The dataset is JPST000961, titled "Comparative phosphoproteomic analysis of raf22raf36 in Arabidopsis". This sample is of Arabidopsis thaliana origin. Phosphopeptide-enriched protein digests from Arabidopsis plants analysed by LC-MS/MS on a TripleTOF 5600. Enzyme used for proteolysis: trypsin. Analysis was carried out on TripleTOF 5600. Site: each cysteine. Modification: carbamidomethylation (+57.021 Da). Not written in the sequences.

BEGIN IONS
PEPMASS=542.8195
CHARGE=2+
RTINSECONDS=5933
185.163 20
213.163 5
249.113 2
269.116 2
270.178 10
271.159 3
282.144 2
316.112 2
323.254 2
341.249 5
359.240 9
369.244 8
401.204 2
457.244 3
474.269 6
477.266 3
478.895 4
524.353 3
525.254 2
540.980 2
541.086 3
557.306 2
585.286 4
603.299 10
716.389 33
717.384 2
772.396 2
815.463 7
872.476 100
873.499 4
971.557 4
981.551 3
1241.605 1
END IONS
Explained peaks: 185.163 [a2], 213.163 [b2], 270.178 [b3], 316.112 [internal EDA], 359.240 [y3], 369.244 [b4], 457.244 [y4-17], 474.269 [y4], 477.266 [y9-18(2+)], 603.299 [y5], 716.389 [y6], 815.463 [y7], 872.476 [y8], 971.557 [y9]
Proposed sequence: LVGVLEDAIR
Posterior probability: 0.99
Runners-up: none close
Mods: none | Formula: C48H85N13O15 | Calculated mass: 1083.6288 Da | Precursor error: -4.0 ppm | Explained intensity: 82% | Bonds covered: 7 of 9 | Termini: one end was not made by the enzyme